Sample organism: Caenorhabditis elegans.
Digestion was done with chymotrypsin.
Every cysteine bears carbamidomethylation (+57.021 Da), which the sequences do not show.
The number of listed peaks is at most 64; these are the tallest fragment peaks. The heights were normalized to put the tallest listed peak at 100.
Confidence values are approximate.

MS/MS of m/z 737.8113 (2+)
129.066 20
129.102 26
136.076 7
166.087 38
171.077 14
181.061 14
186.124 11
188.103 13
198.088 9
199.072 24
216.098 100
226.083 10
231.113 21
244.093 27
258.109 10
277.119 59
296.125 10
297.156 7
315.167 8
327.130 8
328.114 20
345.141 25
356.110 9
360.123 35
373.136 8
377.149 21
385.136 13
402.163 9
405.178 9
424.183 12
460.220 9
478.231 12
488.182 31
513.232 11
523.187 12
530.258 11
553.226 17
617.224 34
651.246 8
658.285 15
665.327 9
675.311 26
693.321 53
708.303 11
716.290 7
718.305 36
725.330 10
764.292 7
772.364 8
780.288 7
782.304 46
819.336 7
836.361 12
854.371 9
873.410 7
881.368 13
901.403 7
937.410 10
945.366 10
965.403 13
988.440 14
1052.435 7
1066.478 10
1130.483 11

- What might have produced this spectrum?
  * TNEGKYPM(+15.99)DQEF, confident, 99%

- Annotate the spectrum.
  [(216.098, "b2"), (277.119, "y2-H2O"), (693.321, "b6"), (782.304, "y6"), (166.087, "y1"), (718.305, "y6-CH4SO"), (360.123, "PM(+15.99)D internal"), (617.224, "PM(+15.99)DQE internal"), (488.182, "PM(+15.99)DQ internal"), (244.093, "NE internal"), (675.311, "b6-H2O"), (345.141, "b3"), (199.072, "b2-NH3"), (328.114, "b3-NH3"), (988.440, "b9-CH4SO"), (188.103, "a2"), (881.368, "y7-CH4SO"), (385.136, "b4-NH3"), (478.231, "EGKY internal"), (523.187, "YPM(+15.99)D internal"), (1130.483, "y9"), (186.124, "GK internal"), (530.258, "b5"), (513.232, "b5-NH3"), (937.410, "b8"), (258.109, "QE internal"), (945.366, "y7"), (226.083, "NE-H2O internal"), (198.088, "b2-H2O"), (405.178, "y3-H2O"), (402.163, "b4"), (665.327, "a6"), (315.167, "EGK internal"), (327.130, "b3-H2O"), (772.364, "b7-H2O"), (373.136, "DQE internal"), (297.156, "EGK-H2O internal"), (136.076, "Y immonium"), (764.292, "y6-H2O"), (1052.435, "b9"), (873.410, "b8-CH4SO")]